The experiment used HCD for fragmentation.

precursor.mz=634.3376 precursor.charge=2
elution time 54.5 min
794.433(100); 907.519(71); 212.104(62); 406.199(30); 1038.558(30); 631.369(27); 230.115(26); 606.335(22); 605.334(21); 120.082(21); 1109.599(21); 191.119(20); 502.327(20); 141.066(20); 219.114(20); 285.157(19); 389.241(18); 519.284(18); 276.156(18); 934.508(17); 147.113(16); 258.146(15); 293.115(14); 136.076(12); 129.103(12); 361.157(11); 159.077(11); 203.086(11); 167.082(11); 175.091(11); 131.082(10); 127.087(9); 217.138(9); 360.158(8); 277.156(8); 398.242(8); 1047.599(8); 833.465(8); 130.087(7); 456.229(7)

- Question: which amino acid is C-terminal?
  K (lysine).

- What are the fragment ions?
  * 147.113 = y1
* 276.156 = y2
* 389.241 = y3
* 502.327 = y4
* 631.369 = y5
* 794.433 = y6
* 907.519 = y7
* 1038.558 = y8
* 1109.599 = y9
* 159.077 = b2
* 230.115 = b3
* 361.157 = b4
* 129.103 = y1-H2O
* 130.087 = y1-NH3
* 258.146 = y2-H2O
* 141.066 = b2-H2O
* 212.104 = b3-H2O
* 456.229 = b5-H2O
* 131.082 = a2
* 175.091 = int(AM-CO)
* 203.086 = int(AM)
* 277.156 = int(LY)
* 293.115 = int(YE)
* 406.199 = int(LYE)
* 519.284 = int(LYEL)
* 136.076 = imm Y

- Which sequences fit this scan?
  GTAMLYELIEK
P(correct): 99%
Could also be: n/a

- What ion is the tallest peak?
  The identity of the m/z 794.433 peak is y6: the last 6 residues (YELIEK), charge 1+.

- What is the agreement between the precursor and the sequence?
  The expected m/z is 634.3338, making the error +6.0 ppm.

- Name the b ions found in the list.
  b2, b3 and b4.

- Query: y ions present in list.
  y1, y2, y3, y4, y5, y6, y7, y8 and y9.